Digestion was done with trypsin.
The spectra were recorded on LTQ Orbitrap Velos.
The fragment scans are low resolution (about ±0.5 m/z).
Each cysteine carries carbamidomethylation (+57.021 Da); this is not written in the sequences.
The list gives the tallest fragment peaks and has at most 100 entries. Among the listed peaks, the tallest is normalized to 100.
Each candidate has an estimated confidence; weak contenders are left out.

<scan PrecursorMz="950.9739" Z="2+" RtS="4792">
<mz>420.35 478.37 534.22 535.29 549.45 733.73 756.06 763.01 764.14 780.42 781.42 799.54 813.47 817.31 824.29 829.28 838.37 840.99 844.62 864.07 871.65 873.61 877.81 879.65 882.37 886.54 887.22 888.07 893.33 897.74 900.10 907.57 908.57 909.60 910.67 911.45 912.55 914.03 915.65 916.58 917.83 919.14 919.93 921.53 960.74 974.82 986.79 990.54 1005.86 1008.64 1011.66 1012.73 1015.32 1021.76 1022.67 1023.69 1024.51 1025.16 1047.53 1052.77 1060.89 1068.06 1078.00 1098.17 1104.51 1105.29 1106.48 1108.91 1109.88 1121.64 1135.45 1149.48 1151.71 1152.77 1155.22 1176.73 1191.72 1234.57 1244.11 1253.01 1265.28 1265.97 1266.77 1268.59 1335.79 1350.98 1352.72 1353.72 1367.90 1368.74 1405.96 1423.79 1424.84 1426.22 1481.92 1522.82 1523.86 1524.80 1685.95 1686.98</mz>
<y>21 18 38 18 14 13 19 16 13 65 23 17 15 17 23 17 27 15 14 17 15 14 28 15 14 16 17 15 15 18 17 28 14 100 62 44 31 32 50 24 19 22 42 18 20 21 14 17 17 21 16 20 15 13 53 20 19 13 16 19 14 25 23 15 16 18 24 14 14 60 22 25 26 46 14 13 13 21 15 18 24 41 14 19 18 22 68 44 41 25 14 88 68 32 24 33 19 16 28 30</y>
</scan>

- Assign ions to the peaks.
  420.35 -> y(3), 534.22 -> y(4), 780.42 -> y(6), 909.60 -> y(7), 1022.67 -> y(8), 1151.71 -> y(9), 1352.72 -> y(11), 1423.79 -> y(12), 1522.82 -> y(13), 1685.95 -> y(14), 907.57 -> y(15)^2, 478.37 -> b(4), 549.45 -> b(5), 879.65 -> b(8), 1121.64 -> b(10), 1367.90 -> b(12), 1481.92 -> b(13), 535.29 -> y(4) 13C, 781.42 -> y(6) 13C, 910.67 -> y(7) 13C, 1023.69 -> y(8) 13C, 1353.72 -> y(11) 13C, 1368.74 -> b(12) 13C, 1424.84 -> y(12) 13C, 1523.86 -> y(13) 13C, 1686.98 -> y(14) 13C

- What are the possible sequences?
  SKYVASNELEFVNSWK
Posterior probability: 0.99

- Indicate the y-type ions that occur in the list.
  y3, y4, y6, y7, y8, y9, y11, y12, y13, y14 and y15.

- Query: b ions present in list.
  b4, b5, b8, b10, b12 and b13.

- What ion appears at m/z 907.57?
  m/z 907.57 = y(15)^2; the last 15 residues (KYVASNELEFVNSWK), charge 2+.

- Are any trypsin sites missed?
  It contains 1, located after K2.